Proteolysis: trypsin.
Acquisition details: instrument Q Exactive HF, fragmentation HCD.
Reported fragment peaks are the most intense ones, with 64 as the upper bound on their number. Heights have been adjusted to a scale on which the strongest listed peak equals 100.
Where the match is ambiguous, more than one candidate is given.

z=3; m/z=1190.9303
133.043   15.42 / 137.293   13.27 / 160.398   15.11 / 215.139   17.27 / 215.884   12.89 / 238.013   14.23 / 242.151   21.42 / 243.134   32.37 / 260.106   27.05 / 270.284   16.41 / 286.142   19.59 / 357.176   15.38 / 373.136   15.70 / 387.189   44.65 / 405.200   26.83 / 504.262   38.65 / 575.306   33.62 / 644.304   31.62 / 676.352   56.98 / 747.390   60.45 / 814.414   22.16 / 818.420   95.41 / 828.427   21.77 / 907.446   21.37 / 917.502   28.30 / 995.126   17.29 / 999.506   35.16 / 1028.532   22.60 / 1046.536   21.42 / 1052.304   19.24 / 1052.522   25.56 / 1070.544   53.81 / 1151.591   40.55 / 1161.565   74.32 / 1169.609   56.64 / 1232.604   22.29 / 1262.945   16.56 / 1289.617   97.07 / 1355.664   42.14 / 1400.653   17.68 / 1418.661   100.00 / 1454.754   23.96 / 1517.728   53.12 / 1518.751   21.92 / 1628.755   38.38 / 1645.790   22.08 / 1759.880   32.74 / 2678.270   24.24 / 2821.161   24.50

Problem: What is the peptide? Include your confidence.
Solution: ELIAGEGDTLAVGEVVC(+57.02)VIQVEGADEVAATAVEEK
Match confidence: 99%
Alternatives: none in contention

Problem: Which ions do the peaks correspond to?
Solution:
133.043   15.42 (imm(C(cam))) / 137.293   13.27 (unassigned) / 160.398   15.11 (unassigned) / 215.139   17.27 (a2) / 215.884   12.89 (unassigned) / 238.013   14.23 (unassigned) / 242.151   21.42 (int(IQ)) / 243.134   32.37 (b2) / 260.106   27.05 (int(VC(+57.02))) / 270.284   16.41 (unassigned) / 286.142   19.59 (int(VGE)) / 357.176   15.38 (int(QVE)) / 373.136   15.70 (int(EGAD)) / 387.189   44.65 (y3-H2O) / 405.200   26.83 (y3) / 504.262   38.65 (y4) / 575.306   33.62 (y5) / 644.304   31.62 (unassigned) / 676.352   56.98 (y6) / 747.390   60.45 (y7) / 814.414   22.16 (unassigned) / 818.420   95.41 (y8) / 828.427   21.77 (unassigned) / 907.446   21.37 (unassigned) / 917.502   28.30 (y9) / 995.126   17.29 (unassigned) / 999.506   35.16 (b10) / 1028.532   22.60 (y10-H2O) / 1046.536   21.42 (y10) / 1052.304   19.24 (unassigned) / 1052.522   25.56 (b11-H2O) / 1070.544   53.81 (b11) / 1151.591   40.55 (b12-H2O) / 1161.565   74.32 (y11) / 1169.609   56.64 (b12) / 1232.604   22.29 (y12) / 1262.945   16.56 (unassigned) / 1289.617   97.07 (y13) / 1355.664   42.14 (b14) / 1400.653   17.68 (y14-H2O) / 1418.661   100.00 (y14) / 1454.754   23.96 (b15) / 1517.728   53.12 (y15) / 1518.751   21.92 (unassigned) / 1628.755   38.38 (y16-NH3) / 1645.790   22.08 (y16) / 1759.880   32.74 (unassigned) / 2678.270   24.24 (unassigned) / 2821.161   24.50 (unassigned)